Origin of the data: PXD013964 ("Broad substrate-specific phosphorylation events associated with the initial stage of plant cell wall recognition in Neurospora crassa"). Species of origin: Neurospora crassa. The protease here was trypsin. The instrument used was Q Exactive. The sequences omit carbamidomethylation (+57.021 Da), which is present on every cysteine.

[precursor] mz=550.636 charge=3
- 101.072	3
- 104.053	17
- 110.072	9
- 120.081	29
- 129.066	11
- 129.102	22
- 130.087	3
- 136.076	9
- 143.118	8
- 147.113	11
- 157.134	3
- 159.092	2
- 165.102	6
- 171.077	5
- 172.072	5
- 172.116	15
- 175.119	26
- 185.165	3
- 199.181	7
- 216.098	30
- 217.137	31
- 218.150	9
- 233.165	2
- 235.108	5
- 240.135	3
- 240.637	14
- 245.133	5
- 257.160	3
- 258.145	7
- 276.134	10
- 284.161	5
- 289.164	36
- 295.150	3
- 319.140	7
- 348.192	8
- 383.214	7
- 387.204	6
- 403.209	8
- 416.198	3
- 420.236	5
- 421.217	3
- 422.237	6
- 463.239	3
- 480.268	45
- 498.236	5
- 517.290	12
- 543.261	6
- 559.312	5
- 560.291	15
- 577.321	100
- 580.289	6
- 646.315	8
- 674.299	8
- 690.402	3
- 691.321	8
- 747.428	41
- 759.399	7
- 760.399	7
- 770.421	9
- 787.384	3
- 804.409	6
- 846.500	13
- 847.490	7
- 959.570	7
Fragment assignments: y1 (175.119), y3 (383.214), y4 (480.268), y4^2+ (240.637), y5 (577.321), y5^2+ (289.164), y6 (690.402), y7 (747.428), y8 (846.500), y9 (959.570), b2 (245.133), b4 (416.198), b6 (691.321), b7 (804.409), y2-NH3 (295.150), y4-NH3 (463.239), y5-NH3 (560.291), b6-NH3 (674.299), b7-NH3 (787.384), a2 (217.137), int(GN) (172.072), int(FQ) (276.134), int(GNF) (319.140), int(PPAH) (403.209), immonium Q (101.072), immonium M (104.053), immonium H (110.072), immonium F (120.081)
What it could be:
  MLGNFQLVGIPPAHR [0.99]
PTMs: none | Formula: C75H120N22O18S | Theoretical neutral mass: 1648.8872 Da | Backbone bonds with an ion: 10 of 14 | Protein match: Iron-sulfur cluster biogenesis chaperone, mitochondrial (hsp70-5, Q7RVX2) | Residues: 491-505 | Species: Neurospora crassa | Precursor neutral mass: 1648.886 Da | Residues whose order the peaks leave open: M1-L2, G3-N4, F5-Q6, A13-H14